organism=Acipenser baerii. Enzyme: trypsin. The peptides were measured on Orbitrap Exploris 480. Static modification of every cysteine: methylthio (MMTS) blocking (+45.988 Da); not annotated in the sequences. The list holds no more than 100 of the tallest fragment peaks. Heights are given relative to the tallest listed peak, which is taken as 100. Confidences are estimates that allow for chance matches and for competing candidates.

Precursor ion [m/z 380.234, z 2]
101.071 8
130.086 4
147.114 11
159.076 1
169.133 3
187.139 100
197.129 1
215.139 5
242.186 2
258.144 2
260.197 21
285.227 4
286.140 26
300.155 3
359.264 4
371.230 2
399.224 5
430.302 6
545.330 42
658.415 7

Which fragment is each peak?
  130.086 y1-17
  147.114 y1
  197.129 b2-18
  215.139 b2
  242.186 y2-18
  260.197 y2
  286.140 internal DAV
  300.155 internal IDA
  359.264 y3
  371.230 precursor-18^2
  399.224 internal IDAV
  430.302 y4
  545.330 y5
  658.415 y6

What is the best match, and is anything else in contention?
TIDAVIK
Certainty: very high
Lower-ranked matches: none close

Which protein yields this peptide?
Vitellogenin (EOD39_12989, A0A662YPP2, Acipenser ruthenus), residues 1311 to 1317 (other genes whose proteins hold it: 3).